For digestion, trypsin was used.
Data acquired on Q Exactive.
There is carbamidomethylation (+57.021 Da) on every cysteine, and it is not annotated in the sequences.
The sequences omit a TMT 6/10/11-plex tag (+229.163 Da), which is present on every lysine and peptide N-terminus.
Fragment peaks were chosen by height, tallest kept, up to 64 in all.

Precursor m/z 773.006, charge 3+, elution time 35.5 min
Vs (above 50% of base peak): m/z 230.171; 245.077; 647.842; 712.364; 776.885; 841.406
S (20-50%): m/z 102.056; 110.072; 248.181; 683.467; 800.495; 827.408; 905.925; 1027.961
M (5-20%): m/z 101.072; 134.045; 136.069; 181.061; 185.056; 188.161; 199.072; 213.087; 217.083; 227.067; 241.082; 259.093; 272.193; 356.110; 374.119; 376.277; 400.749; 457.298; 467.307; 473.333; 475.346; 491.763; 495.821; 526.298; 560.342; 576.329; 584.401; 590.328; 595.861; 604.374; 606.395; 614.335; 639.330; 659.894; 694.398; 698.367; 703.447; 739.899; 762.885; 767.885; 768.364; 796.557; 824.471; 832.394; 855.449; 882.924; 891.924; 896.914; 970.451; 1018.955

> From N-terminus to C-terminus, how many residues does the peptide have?
A total of 16 residues.

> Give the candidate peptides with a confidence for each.
1) RYFQINQDEEEEEDED: near certain

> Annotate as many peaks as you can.
mz,ion
134.045,y(1)+
824.471,b(4)+
526.298,b(6)++
590.328,b(7)++
647.842,b(8)++
712.364,b(9)++
776.885,b(10)++
841.406,b(11)++
905.925,b(12)++
970.451,b(13)++
1027.961,b(14)++
245.077,y(2)-H2O+
639.330,b(8)-NH3++
767.885,b(10)-H2O++
768.364,b(10)-NH3++
832.394,b(11)-H2O++
896.914,b(12)-H2O++
1018.955,b(14)-H2O++
241.082,int. EE-H2O
259.093,int. EE
356.110,int. DEE-H2O
374.119,int. DEE
101.072,Imm-Q
102.056,Imm-E
230.171,whole tag

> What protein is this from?
Large ribosomal subunit protein eL22 (RPL22, P35268), residues 113 to 128.